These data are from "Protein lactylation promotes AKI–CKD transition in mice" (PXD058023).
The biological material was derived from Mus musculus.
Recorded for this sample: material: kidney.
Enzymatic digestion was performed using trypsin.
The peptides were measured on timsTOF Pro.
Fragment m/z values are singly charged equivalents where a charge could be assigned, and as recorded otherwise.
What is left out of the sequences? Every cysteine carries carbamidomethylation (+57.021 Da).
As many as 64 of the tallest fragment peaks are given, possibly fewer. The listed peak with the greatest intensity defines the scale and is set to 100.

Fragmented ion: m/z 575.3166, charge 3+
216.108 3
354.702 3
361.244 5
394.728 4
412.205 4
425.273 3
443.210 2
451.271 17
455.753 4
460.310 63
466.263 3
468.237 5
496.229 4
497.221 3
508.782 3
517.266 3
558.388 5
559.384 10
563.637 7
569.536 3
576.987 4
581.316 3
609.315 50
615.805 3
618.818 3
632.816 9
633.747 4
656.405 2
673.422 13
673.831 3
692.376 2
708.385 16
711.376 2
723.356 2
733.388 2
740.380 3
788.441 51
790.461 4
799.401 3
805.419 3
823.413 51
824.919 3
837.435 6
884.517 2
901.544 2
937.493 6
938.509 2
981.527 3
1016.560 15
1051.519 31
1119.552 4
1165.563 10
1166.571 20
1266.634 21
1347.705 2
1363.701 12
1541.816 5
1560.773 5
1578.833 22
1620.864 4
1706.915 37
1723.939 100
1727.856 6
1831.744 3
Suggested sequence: LHNMIVDLDNVVK(+86.04)K, probability 0.85; else LHNMIVDLDNVVKK(+86.04), probability 0.05
Elemental formula: C76H130N20O23S
Calculated mass: 1722.9338 Da
Share of listed intensity explained: 69%
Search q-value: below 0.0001
From protein: MICOS complex subunit Mic60 (Immt, Q8CAQ8)
Position in protein: 330-343
Protein's organism: Mus musculus
Interpreted peaks (best match):
mz,ion
354.702,b6++
361.244,y2+
394.728,y6++
412.205,b7++
443.210,int VDLD
451.271,y7++
460.310,y3+
468.237,a4+
496.229,b4+
508.782,y8++
517.266,b9-H2O++
559.384,y4+
609.315,b5+
632.816,b11++
656.405,y5-NH3+
673.422,y5+
673.831,b12-NH3++
708.385,b6+
788.441,y6+
823.413,b7+
884.517,y7-NH3+
901.544,y7+
1016.560,y8+
1051.519,b9+
1165.563,b10+
1363.701,b12+
1723.939,prec+